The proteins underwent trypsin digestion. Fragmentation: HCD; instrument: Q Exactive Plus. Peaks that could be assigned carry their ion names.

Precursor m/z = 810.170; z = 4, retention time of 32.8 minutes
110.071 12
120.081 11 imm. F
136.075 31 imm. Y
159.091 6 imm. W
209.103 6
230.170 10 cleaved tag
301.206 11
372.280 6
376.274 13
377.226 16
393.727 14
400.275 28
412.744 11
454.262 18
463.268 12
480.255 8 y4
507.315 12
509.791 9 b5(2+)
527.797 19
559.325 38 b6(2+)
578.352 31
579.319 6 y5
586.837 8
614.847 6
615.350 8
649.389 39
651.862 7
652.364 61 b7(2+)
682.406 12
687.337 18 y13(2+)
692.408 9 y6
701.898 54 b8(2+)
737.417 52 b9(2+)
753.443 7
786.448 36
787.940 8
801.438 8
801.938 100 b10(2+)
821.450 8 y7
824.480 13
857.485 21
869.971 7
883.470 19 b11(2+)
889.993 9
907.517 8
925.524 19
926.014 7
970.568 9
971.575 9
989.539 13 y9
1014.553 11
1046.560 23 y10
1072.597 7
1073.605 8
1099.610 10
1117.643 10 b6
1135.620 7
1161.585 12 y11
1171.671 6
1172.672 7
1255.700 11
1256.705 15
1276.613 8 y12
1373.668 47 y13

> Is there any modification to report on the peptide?
Affirmative: a TMT 6/10/11-plex tag on the N-terminus and a TMT 6/10/11-plex tag on K1.

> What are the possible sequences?
1) [+229.1629]-K[+229.1629]GENMVWVAEYVPDDGPAEIVAFSR	0.99
Further peaks fit a co-eluting peptide: [+229.1629]-AVPANAATFVGVELAHAAMK[+229.1629], charge 3, m/z 809.46; its peaks: 376.274 [y1] | 400.275 [b2] | 507.315 [y2] | 578.352 [y3] | 649.389 [y4] | 682.406 [b5] | 753.443 [b6] | 786.448 [y5] | 824.480 [b7] | 857.485 [y6] | 925.524 [b8] | 970.568 [y7] | 1072.597 [b9] | 1099.610 [y8] | 1171.671 [b10] | 1255.700 [y10]